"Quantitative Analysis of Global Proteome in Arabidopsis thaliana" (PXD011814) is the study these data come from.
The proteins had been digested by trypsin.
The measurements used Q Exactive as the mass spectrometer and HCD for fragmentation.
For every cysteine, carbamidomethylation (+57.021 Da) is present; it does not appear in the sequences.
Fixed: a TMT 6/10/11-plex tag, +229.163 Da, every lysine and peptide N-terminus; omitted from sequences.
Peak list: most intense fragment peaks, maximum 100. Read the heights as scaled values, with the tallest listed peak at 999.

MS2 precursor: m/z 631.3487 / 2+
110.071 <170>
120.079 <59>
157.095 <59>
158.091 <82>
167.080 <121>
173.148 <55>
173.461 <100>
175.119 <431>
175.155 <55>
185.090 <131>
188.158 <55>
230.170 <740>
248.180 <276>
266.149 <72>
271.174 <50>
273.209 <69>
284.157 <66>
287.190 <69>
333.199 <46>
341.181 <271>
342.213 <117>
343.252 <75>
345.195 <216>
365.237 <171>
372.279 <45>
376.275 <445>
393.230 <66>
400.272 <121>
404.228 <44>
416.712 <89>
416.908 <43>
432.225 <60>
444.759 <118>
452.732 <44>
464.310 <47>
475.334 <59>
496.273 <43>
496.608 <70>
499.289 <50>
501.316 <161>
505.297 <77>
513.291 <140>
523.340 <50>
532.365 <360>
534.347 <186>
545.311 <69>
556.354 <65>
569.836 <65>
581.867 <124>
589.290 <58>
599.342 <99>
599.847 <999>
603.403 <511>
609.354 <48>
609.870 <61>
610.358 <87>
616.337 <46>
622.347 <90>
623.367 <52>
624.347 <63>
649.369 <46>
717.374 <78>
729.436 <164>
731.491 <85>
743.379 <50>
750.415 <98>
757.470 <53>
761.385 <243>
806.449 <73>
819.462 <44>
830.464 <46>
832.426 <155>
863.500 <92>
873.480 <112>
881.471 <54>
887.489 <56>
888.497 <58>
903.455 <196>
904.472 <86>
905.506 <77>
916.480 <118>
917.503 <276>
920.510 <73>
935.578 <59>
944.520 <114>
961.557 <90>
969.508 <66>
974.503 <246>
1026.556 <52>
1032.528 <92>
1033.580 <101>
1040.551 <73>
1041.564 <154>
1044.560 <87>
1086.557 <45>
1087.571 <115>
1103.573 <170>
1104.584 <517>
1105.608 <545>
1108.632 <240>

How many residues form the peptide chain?
It has 10 residues.

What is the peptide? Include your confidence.
1) DSLSEAAALR | firm

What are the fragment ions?
y(1)-NH3	158.091
y(1)	175.119
cleaved tag	230.170
y(2)-NH3	271.174
y(3)-NH3	342.213
b(1)	345.195
a(2)	404.228
b(2)	432.225
y(5)	501.316
b(3)	545.311
parent-H2O++	622.347
b(5)-H2O	743.379
b(5)	761.385
y(8)	830.464
b(6)	832.426
b(7)	903.455
y(9)	917.503
b(8)	974.503
b(9)	1087.571

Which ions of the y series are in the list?
y1, y5, y8 and y9.

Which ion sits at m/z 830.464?
Peak m/z 830.464 -> y(8): the last 8 residues (LSEAAALR), charge 1+.